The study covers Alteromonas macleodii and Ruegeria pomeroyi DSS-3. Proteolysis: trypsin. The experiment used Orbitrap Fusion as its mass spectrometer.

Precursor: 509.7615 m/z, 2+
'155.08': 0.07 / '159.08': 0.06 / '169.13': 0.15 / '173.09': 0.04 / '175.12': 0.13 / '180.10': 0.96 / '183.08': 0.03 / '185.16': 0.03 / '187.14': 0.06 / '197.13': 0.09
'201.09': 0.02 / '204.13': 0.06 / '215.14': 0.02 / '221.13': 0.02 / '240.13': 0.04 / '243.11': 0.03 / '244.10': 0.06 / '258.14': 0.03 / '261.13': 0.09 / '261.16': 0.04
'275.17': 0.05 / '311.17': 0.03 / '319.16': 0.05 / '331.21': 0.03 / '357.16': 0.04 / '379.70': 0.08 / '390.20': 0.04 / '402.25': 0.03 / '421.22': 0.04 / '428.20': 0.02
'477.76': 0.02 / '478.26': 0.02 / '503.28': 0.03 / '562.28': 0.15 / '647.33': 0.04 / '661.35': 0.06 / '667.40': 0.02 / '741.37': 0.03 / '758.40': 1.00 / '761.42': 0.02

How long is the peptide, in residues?
Residues: 9.

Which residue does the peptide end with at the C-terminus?
Arginine, R.

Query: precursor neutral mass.
1017.508 Da, i.e. (m/z − 1.00728) × 2.

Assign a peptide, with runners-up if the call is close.
1) LM(+15.99)PVC(+57.02)AGVR, probability 0.99

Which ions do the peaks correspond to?
175.12 y1
197.13 b2-CH4SO
261.13 b2
331.21 y3
357.16 int(PVC(+57.02))
379.70 y7²⁺
402.25 y4
428.20 int(PVC(+57.02)A)
477.76 precursor-CH4SO²⁺
478.26 precursor-CH4SO²⁺ M+1
562.28 y5
661.35 y6
741.37 y7-NH3
758.40 y7